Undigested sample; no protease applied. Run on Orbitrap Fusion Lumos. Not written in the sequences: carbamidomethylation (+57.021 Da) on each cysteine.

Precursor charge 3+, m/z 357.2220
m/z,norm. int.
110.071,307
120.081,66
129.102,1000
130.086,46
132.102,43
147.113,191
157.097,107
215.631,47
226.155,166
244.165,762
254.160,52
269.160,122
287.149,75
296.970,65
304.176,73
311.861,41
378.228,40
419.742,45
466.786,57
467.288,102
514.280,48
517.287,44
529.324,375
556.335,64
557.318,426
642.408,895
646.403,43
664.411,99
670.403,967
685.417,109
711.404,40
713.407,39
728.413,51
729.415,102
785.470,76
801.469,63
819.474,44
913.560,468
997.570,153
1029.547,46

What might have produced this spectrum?
* GVFRGPVLPK 99%

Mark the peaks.
- y_1, 147.113
- y_2, 244.165
- y_8, 913.560
- b_2, 157.097
- b_5, 517.287
- b_7, 713.407
- y_1-NH3, 130.086
- y_2-H2O, 226.155
- a_2, 129.102
- a_7, 685.417
- imm F, 120.081

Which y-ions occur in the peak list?
y1, y2 and y8.

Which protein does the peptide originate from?
DNA dC->dU-editing enzyme APOBEC-3D (APOBEC3D, Q96AK3), residues 53 to 62.

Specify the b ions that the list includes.
b2, b5 and b7.